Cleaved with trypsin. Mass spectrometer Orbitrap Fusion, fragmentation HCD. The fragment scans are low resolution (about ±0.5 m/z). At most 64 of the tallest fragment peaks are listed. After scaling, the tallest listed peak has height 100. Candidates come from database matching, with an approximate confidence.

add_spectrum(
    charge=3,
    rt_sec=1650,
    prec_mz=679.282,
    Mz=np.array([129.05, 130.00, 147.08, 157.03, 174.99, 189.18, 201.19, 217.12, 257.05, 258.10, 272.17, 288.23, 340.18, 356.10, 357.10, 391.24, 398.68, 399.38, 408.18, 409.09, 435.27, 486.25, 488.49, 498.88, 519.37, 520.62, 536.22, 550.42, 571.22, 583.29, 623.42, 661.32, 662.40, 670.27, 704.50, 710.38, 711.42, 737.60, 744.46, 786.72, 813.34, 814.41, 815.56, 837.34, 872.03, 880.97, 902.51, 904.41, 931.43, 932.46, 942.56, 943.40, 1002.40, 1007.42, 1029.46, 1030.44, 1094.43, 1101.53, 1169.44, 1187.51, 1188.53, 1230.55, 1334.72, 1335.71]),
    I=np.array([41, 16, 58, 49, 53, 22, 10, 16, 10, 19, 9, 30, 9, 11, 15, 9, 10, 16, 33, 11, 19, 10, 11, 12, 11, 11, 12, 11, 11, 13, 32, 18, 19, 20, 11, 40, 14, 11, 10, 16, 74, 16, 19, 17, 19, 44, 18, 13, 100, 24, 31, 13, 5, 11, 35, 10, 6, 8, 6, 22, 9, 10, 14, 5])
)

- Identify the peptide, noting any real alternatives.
  SSTSSDHFSASECSSQGGFK [99%]

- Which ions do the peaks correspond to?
  147.08 → y1
408.18 → y4
536.22 → y5
623.42 → y6
710.38 → y7
813.34 → y8
942.56 → y9
1029.46 → y10
1187.51 → y12
1334.72 → y13
837.34 → y16 2+
880.97 → y17 2+
931.43 → y18 2+
174.99 → b2
1007.42 → b10
1094.43 → b11
129.05 → y1-H2O
391.24 → y4-NH3
1169.44 → y12-H2O
157.03 → b2-H2O
258.10 → b3-H2O
872.03 → b18 2+ or y17-H2O 2+
409.09 → y4 isotope
711.42 → y7 isotope
814.41 → y8 isotope
943.40 → y9 isotope
1030.44 → y10 isotope
1188.53 → y12 isotope
1335.71 → y13 isotope

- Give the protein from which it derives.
  Protocadherin 9 (Pcdh9, F8VPK8), residues 984 to 1003.

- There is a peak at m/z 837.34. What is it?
  It is y16 2+ at m/z 837.34: the last 16 residues (SDHFSASECSSQGGFK), charge 2+.